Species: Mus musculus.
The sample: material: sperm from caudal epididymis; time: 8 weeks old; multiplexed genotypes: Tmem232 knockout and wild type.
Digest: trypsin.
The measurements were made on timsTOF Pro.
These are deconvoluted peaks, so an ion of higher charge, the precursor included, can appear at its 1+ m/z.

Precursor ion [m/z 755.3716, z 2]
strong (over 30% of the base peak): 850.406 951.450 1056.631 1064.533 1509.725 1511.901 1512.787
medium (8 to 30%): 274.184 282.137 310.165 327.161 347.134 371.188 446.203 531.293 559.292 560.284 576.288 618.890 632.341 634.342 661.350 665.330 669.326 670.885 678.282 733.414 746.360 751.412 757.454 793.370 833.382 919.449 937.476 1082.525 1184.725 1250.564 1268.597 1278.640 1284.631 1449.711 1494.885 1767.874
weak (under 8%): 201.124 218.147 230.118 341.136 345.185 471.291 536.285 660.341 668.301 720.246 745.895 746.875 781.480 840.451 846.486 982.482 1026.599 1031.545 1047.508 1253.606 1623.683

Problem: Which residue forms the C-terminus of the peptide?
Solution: Arginine (R)

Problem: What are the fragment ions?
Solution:
- y2 +VR, 274.184
- y4 +FD, 536.285
- y5 +E, 665.330
- y6 +Q, 793.370
- y7 +G, 850.406
- y8 +T, 951.450
- y9 +L, 1064.533
- y11 +DV, 1278.640
- b3 +CKD, 347.134
- b4 +V, 446.203
- b5 +L, 559.292
- b6 +T, 660.341
- y7-NH3, 833.382
- y9-NH3, 1047.508
- a5, 531.293
- a6, 632.341
- p-H2O++, 746.360
- p, 1509.725

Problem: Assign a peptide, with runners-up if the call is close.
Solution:
1. CKDVLTGQEFDVR (confidence 99%)

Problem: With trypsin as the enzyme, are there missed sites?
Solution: Cleavage did not occur after K2; the total is 1.

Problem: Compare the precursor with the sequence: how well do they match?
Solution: The calculated m/z equals 755.3719; accordingly, the error equals -0.5 ppm.